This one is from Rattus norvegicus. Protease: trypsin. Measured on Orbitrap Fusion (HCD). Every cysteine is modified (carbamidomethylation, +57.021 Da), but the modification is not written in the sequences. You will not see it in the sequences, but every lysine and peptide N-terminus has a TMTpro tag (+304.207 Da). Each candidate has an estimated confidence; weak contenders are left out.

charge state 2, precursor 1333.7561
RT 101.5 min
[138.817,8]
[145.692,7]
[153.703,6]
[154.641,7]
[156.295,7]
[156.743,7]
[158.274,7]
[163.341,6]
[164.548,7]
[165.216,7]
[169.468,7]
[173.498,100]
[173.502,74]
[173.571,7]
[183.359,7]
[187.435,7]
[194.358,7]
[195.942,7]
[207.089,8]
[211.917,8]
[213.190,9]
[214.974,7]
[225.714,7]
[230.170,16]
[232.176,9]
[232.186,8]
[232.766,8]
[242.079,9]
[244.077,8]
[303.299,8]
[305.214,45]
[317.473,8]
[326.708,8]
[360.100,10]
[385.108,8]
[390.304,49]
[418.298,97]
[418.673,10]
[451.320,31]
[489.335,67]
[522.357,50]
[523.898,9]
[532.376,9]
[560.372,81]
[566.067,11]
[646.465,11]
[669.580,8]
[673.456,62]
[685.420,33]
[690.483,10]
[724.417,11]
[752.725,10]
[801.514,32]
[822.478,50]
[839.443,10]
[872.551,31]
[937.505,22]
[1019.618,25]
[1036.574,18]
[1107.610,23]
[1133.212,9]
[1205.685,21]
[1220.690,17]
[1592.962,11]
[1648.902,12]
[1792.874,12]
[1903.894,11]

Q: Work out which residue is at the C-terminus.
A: It is lysine (K).

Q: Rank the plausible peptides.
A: IAALQAFADQLIAVDHYAK 0.99

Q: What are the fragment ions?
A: y1 = 451.320, y2 = 522.357, y3 = 685.420, y4 = 822.478, y5 = 937.505, y6 = 1036.574, y7 = 1107.610, y8 = 1220.690, b1 = 418.298, b2 = 489.335, b3 = 560.372, b4 = 673.456, b5 = 801.514, b6 = 872.551, b7 = 1019.618, b9 = 1205.685, a1 = 390.304, a3 = 532.376, cleaved tag = 305.214

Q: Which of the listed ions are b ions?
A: b1, b2, b3, b4, b5, b6, b7 and b9.

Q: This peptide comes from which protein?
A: Spectrin alpha chain, non-erythrocytic 1 (Sptan1, P16086), residues 1501 to 1519 (not unique: other genes encoding it, 2).